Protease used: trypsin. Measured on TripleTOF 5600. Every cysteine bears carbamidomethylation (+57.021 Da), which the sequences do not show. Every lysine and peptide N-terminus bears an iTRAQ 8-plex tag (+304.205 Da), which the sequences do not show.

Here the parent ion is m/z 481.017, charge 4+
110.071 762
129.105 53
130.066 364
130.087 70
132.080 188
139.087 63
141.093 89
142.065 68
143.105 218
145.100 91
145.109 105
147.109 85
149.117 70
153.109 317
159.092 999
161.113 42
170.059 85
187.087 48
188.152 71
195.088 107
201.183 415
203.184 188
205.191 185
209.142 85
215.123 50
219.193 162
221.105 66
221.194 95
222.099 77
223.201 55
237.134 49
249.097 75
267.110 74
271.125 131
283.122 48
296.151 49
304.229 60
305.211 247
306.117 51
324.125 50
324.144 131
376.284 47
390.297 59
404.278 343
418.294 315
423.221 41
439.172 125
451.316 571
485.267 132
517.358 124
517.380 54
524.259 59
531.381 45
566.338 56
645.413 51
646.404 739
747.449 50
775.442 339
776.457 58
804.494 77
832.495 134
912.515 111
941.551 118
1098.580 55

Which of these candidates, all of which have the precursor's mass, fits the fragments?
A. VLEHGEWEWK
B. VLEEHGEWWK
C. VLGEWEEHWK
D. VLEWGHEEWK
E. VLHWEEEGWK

Answer: B, VLEEHGEWWK.

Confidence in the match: 0.99
Peak assignments: 110.07 -> immonium H | 159.09 -> immonium W | 195.09 -> internal HG | 249.10 -> internal EH-H2O | 267.11 -> internal EH | 305.21 -> tag ion | 376.28 -> a1 | 404.28 -> b1 | 451.32 -> y1 | 485.27 -> b6^2+ | 517.36 -> b2 | 646.40 -> b3 | 747.45 -> a4 | 775.44 -> b4 | 912.52 -> b5 | 1098.58 -> b7